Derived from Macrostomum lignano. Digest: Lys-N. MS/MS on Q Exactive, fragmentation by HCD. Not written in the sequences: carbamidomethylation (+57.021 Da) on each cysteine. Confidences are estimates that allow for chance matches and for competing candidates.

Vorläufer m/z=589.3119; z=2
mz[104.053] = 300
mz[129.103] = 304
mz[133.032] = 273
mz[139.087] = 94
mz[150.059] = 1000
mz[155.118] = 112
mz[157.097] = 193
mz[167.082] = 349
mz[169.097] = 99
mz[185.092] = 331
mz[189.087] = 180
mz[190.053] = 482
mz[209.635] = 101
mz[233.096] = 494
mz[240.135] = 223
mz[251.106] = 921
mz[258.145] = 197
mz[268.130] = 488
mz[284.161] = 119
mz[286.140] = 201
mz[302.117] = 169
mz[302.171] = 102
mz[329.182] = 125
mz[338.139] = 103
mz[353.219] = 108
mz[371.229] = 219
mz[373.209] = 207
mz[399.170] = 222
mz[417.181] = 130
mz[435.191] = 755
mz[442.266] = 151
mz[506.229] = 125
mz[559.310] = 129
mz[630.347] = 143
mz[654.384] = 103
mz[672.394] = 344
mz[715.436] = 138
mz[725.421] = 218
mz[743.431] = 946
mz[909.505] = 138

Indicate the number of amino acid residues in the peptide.
Its length is 11 residues.

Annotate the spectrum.
M immonium: 104.053
y1: 150.059
internal PS-CO: 157.097
internal PS-H2O: 167.082
internal AP: 169.097
internal PS: 185.092
internal TS: 189.087
y2-H2O: 233.096
b2-H2O: 240.135
y2: 251.106
b2: 258.145
internal PST-H2O: 268.130
internal ITS-H2O: 284.161
internal PST: 286.140
internal ITS: 302.171
y3: 338.139
b3-H2O: 353.219
b3: 371.229
internal TSLA: 373.209
y4-H2O: 417.181
y4: 435.191
y5: 506.229
b5: 559.310
b6-H2O: 654.384
b6: 672.394
a7: 715.436
b7-H2O: 725.421
b7: 743.431
b9-H2O: 909.505

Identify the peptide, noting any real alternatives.
KEITSLAPSTM, probability 0.99

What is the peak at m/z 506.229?
mz=506.229; ion=y5; description=the last 5 residues (APSTM), charge 1+

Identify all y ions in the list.
y1, y2, y3, y4 and y5.

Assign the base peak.
The peak at m/z 150.059 belongs to y1, i.e. the last residue (M), charge 1+.